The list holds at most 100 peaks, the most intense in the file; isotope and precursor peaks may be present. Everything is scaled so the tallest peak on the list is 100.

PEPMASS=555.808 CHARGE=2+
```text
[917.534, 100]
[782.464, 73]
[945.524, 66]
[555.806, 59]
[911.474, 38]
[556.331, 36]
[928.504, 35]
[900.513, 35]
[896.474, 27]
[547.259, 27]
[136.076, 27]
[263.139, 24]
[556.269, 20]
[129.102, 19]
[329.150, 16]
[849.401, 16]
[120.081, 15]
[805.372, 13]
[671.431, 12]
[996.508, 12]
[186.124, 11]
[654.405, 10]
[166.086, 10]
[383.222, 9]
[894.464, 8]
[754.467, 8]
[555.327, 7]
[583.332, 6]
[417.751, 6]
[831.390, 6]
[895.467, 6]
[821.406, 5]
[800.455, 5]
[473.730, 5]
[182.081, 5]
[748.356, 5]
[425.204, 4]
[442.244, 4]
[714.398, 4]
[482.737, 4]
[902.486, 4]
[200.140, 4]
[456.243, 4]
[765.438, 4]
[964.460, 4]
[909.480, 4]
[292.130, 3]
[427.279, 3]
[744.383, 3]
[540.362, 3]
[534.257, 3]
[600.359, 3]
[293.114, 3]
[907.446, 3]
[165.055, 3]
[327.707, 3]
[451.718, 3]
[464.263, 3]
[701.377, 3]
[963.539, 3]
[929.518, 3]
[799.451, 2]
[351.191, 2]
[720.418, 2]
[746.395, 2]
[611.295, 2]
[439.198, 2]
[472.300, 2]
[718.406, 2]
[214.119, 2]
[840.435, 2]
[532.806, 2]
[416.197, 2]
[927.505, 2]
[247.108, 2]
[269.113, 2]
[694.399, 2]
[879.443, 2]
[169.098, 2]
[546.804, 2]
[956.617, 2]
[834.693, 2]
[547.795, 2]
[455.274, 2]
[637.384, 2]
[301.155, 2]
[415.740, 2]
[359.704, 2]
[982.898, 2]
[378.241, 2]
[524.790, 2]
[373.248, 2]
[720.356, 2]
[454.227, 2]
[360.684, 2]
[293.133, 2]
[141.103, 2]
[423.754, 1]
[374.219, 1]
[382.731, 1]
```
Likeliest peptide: AKARLNQYF (prob. 0.99)
Molecular formula: C51H79N15O13; Monoisotopic mass: 1109.5982 Da; Explained intensity: 54%; Cleavages seen: 7 of 8; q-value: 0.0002; Observed mass: 1109.601 Da; Order not fixed by the main ion series: A1-K2
Peak assignments:
- imm(F), 120.081
- imm(Y), 136.076
- y1, 166.086
- b2, 200.140
- internal-QY, 292.130
- internal-QY 13C, 293.133
- b6(2+), 327.707
- y2, 329.150
- b7-H2O(2+), 382.731
- b7-NH3(2+), 383.222
- b4, 427.279
- y3-H2O, 439.198
- internal-ARLN, 455.274
- y7(2+), 456.243
- b8-H2O(2+), 464.263
- b5, 540.362
- precursor-H2O(2+), 546.804
- precursor(2+), 555.806
- b6-NH3, 637.384
- b6, 654.405
- a7, 754.467
- b7-NH3, 765.438
- b7, 782.464
- y6, 840.435
- y7, 911.474
- a8, 917.534
- b8-NH3, 928.504
- b8, 945.524

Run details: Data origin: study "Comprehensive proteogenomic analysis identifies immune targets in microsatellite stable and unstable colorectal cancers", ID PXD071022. The biological source of the sample is Homo sapiens. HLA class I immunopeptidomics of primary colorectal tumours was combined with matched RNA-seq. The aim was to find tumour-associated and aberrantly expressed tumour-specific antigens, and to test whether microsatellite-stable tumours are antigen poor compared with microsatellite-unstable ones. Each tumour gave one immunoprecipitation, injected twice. Conditions of this sample: material: primary tumor tissue (colon); clinical group: colorectal adenocarcinoma; extract: HLA class I peptides (W6/32 immunoprecipitation). Prep note: protease digestion skipped. Which instrument? Orbitrap Ascend.